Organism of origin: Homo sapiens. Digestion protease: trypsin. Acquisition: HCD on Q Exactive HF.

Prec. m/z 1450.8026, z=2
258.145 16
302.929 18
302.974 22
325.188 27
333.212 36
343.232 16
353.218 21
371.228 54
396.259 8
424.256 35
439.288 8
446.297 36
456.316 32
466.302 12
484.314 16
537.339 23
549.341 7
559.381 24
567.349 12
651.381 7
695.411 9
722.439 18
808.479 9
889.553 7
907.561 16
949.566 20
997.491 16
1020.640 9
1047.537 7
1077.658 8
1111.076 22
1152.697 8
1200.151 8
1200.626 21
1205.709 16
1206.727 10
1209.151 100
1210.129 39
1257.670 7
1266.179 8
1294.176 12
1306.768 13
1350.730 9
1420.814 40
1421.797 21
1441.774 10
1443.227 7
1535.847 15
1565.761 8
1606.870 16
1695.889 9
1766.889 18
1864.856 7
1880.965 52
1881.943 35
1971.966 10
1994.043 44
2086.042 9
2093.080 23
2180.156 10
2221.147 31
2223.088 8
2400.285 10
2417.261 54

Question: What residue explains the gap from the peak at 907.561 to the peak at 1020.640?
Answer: A residue mass of 113.084, that of leucine or isoleucine (L/I), matches the observed gap of 113.079.

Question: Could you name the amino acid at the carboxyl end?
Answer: K, lysine.

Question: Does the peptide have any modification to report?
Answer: Reportable modification: yes; carbamidomethylation on C13.

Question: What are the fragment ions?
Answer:
- y3, 333.21
- y4, 446.30
- y5, 559.38
- y6, 722.44
- y8, 949.57
- y9, 1077.66
- y11, 1205.71
- y12, 1306.77
- y13, 1420.81
- y14, 1535.85
- y15, 1606.87
- y16, 1766.89
- y17, 1880.97
- y18, 1994.04
- y19, 2093.08
- y21, 2221.15
- y21²⁺, 1111.08
- y23, 2417.26
- y23²⁺, 1209.15
- y25²⁺, 1294.18
- y26²⁺, 1350.73
- b4, 371.23
- b5, 484.31
- b9, 808.48
- b10, 907.56
- b11, 1020.64
- b17, 1695.89
- y23-NH3, 2400.29
- y23-H2O²⁺, 1200.15
- y23-NH3²⁺, 1200.63
- b4-H2O, 353.22
- b5-H2O, 466.30
- b10-H2O, 889.55
- a4, 343.23
- a5, 456.32
- p-H2O²⁺, 1441.77
- int. SLG, 258.15
- int. PVGA, 325.19
- int. PVGAV, 424.26
- int. PVGAVI, 537.34

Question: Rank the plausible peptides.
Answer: ISLGLPVGAVINC[Carbamidomethyl]ADNTGAKNLYIISVK
Chance of being right: 0.99

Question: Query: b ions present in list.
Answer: b4, b5, b9, b10, b11 and b17.